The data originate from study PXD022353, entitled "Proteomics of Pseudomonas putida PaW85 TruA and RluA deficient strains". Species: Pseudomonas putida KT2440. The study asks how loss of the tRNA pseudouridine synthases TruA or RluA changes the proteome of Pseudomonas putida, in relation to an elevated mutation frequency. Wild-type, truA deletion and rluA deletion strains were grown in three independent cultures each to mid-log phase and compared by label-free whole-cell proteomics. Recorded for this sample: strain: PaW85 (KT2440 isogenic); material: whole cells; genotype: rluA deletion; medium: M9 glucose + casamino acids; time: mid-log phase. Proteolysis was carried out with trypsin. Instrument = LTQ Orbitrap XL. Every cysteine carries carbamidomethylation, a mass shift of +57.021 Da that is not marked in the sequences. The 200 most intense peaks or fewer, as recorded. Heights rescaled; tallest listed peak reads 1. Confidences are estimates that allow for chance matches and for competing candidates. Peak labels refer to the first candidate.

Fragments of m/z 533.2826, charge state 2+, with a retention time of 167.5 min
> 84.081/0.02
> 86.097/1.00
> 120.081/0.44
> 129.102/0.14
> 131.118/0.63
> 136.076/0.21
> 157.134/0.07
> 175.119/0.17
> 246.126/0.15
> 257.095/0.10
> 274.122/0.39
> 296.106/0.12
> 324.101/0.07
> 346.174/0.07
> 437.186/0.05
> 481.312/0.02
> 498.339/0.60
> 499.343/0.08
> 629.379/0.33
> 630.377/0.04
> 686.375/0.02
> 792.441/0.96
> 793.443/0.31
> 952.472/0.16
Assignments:
mz,ion
86.097,imm(L/I)
792.441,y6
498.339,y4
274.122,b2
629.379,y5
793.443,y6 isotope
136.076,imm(Y)
175.119,y1
952.472,y7
246.126,a2
296.106,int. CY-CO
499.343,y4 isotope
324.101,int. CY
437.186,b3
630.377,y5 isotope
481.312,y4-NH3
First choice: LCYMPLLR
Assignment confidence: very strong, 99%
Mods: only the fixed ones | Calculated mass: 1064.5511 Da | Error: -0.4 ppm | From protein: Glutamate--tRNA ligase (gltX, Q88LF6)